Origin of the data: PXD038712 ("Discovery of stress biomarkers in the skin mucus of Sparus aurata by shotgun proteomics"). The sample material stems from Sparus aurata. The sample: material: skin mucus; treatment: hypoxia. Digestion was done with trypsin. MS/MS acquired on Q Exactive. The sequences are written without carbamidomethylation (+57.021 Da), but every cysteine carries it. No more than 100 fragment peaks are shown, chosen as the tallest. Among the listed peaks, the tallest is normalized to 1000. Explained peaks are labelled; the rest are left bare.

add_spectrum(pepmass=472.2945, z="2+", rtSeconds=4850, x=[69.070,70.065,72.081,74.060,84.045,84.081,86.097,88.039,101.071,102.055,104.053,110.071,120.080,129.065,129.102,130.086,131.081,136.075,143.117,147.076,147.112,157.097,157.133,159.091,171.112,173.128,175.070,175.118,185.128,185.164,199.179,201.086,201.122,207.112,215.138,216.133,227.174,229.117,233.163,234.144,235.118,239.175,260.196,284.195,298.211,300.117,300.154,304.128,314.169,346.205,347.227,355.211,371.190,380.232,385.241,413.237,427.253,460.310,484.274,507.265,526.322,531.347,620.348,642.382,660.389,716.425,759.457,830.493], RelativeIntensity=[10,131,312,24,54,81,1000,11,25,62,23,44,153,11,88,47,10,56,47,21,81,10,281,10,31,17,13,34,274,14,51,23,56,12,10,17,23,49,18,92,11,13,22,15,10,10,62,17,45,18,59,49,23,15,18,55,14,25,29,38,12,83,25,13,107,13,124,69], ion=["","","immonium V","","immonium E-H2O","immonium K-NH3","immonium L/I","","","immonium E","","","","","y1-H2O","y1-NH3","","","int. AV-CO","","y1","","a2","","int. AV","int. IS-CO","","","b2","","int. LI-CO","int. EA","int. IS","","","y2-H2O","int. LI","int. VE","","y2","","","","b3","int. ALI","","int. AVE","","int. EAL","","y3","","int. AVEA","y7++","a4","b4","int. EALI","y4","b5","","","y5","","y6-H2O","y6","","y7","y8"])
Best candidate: LAVEALISK 99%
Error: -0.6 ppm
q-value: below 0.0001
Source protein: Family with sequence similarity 83 member G (FAM83G, A0A671V3V3)
Residues: 33-41
Neutral mass: 942.574 Da
Residues whose order the peaks leave open: none